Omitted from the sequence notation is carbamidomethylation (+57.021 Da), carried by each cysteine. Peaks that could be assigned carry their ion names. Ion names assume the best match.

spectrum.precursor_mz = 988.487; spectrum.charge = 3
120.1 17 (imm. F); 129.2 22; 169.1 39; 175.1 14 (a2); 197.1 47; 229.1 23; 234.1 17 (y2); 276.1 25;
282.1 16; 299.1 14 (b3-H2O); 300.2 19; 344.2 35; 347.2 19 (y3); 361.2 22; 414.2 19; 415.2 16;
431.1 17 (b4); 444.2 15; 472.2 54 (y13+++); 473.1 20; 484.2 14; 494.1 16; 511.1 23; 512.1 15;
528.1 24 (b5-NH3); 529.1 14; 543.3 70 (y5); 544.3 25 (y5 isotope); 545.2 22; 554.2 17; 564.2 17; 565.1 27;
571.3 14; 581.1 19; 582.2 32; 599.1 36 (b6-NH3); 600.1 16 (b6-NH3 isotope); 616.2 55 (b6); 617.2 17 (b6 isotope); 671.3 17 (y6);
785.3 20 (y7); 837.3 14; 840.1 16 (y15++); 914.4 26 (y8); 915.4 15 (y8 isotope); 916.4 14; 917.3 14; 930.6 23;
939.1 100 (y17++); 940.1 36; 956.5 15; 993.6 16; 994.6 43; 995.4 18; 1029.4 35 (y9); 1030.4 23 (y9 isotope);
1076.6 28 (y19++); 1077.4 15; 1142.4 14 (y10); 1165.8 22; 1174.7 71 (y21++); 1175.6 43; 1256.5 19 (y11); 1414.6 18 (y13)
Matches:
1. DSNNNAPVFQPTTYSANIDENKPVLSK [99%]
Mods: none | Intensity explained: 49% | Bonds covered: 15 of 26 | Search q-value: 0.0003 | Protein: Uncharacterized protein (A0A913X7I8) | Residues: 239-265 | Residues whose order the peaks leave open: D1-N4, N5-A6, P7-V8, F9-Q10, P11-T12, T13-Y14, S15-A16, P23-V24, S26-K27

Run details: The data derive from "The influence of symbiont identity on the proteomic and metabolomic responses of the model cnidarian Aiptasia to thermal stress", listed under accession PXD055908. The material is from Exaiptasia diaphana. Recorded for this sample: material: host tissue fraction (symbionts removed). The sample was digested using trypsin. Acquired on Orbitrap Fusion Lumos with HCD. Fragment tolerance: 0.5 m/z.